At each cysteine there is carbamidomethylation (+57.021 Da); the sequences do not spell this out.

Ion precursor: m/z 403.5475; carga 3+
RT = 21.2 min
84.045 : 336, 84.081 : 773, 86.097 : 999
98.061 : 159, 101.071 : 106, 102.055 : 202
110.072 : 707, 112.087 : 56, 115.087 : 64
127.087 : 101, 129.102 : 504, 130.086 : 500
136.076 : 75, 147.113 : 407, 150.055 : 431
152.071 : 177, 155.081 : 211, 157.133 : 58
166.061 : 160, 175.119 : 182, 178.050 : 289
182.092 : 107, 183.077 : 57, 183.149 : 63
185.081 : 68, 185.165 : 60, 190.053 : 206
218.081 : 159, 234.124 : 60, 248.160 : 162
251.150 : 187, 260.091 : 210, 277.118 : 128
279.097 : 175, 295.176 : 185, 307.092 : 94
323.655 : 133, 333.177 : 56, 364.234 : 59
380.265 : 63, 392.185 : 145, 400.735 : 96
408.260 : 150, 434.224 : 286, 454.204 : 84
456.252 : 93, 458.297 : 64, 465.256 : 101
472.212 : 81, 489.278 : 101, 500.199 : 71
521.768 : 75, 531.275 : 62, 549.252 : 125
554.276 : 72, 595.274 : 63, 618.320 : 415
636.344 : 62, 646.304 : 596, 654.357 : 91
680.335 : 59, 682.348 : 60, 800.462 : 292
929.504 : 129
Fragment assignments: [(147.113, "y1 +K"), (333.177, "y3 +GE"), (434.224, "y4 +T"), (549.252, "y5 +D"), (646.304, "y6 +P"), (323.655, "y6++"), (392.185, "y7++ +H"), (129.102, "y1-H2O"), (130.086, "y1-NH3"), (182.092, "b2-H2O"), (183.077, "b2-NH3"), (295.176, "b3-H2O"), (408.260, "b4-H2O"), (101.071, "a1"), (364.234, "int(IIH)"), (500.199, "int(PDTGE)"), (84.045, "Imm-E-H2O"), (84.081, "Imm-K-NH3"), (86.097, "Imm-L/I"), (102.055, "Imm-E"), (110.072, "Imm-H")]
Proposed peptide: QAIIHPDTGEK
Probability: 0.99
Modifications: none
Elemental formula: C52H85N15O18
Theoretical neutral mass: 1207.6197 Da
Protein match: Sidoreflexin (SFXN5, A0A671WSK2)
Location: 77-87
Taxon: Sparus aurata
Precursor neutral mass: 1207.621 Da

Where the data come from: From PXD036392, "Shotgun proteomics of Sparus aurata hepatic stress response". The sample under study is from Sparus aurata. The sample: material: liver; trial: hypoxia; time: 48 h. Proteins were digested with trypsin. The instrument was Q Exactive.